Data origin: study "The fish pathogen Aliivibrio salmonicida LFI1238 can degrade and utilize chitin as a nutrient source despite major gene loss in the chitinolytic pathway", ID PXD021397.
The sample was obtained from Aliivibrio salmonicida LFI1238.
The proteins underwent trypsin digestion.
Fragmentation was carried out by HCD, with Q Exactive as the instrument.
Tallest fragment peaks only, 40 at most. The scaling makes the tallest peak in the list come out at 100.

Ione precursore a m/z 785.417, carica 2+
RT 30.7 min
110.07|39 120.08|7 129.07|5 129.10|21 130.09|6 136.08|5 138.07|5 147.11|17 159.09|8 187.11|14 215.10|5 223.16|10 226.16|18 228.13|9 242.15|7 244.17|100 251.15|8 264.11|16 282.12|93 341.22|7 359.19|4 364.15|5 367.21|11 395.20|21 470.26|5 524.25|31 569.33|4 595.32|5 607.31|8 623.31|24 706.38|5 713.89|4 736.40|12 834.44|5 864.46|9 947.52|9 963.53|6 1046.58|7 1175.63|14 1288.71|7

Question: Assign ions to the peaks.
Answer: 147.11 is y1 +K, 244.17 is y2 +P, 359.19 is y3 +D, 607.31 is y5 +TF, 706.38 is y6 +V, 834.44 is y7 +Q, 947.52 is y8 +I, 1046.58 is y9 +V, 1175.63 is y10 +E, 1288.71 is y11 +I, 282.12 is b3 +SGH, 395.20 is b4 +I, 524.25 is b5 +E, 623.31 is b6 +V, 736.40 is b7 +I, 864.46 is b8 +Q, 963.53 is b9 +V, 129.10 is y1-H2O, 130.09 is y1-NH3, 226.16 is y2-H2O, 264.11 is b3-H2O, 367.21 is a4, 595.32 is a6, 223.16 is int HI-CO, 228.13 is int QV, 242.15 is int IQ, 251.15 is int HI, 341.22 is int VIQ, 364.15 is int TFD, 470.26 is int EVIQ, 110.07 is Imm-H, 120.08 is Imm-F

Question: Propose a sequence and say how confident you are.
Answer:
- SGHIEVIQVTFDPK	very high, 99%

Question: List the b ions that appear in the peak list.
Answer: b3, b4, b5, b6, b7, b8 and b9.

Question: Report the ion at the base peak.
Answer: The identity of the m/z 244.17 peak is y2: the last 2 residues (PK), charge 1+.